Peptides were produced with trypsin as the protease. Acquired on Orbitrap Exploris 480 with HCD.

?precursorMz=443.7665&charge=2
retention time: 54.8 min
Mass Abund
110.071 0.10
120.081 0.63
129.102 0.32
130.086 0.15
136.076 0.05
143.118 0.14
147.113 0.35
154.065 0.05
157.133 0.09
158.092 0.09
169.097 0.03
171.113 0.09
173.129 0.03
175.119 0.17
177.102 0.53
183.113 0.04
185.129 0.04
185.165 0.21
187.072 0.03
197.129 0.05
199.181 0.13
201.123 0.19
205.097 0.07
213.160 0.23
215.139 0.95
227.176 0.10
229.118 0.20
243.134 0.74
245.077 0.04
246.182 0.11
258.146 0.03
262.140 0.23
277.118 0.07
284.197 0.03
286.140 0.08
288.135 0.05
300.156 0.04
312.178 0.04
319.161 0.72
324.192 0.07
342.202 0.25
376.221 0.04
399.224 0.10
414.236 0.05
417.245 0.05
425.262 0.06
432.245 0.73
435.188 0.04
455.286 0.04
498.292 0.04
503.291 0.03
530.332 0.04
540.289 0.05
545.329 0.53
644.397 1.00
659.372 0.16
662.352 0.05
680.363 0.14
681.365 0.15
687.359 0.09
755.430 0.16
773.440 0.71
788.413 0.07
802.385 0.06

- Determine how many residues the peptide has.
  The peptide is 8 residues long.

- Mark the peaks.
  147.113 → y1 +K
262.140 → y2 +D
319.161 → y3 +G
432.245 → y4 +L
545.329 → y5 +L
644.397 → y6 +V
773.440 → y7 +E
243.134 → b2 +IE
342.202 → b3 +V
455.286 → b4 +L
129.102 → y1-H2O
130.086 → y1-NH3
414.236 → y4-H2O
755.430 → y7-H2O
324.192 → b3-H2O
215.139 → a2
143.118 → internal LG-CO
171.113 → internal LG
185.165 → internal VL-CO
199.181 → internal LL-CO
201.123 → internal EV-CO
213.160 → internal VL
227.176 → internal LL
229.118 → internal EV
284.197 → internal LLG
286.140 → internal LGD
399.224 → internal LLGD

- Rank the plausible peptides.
  #1 IEVLLGDK, probability 99%

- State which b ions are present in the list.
  b2, b3 and b4.

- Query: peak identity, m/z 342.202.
  The ion b3 gives the peak at m/z 342.202; it corresponds to the first 3 residues (IEV), charge 1+.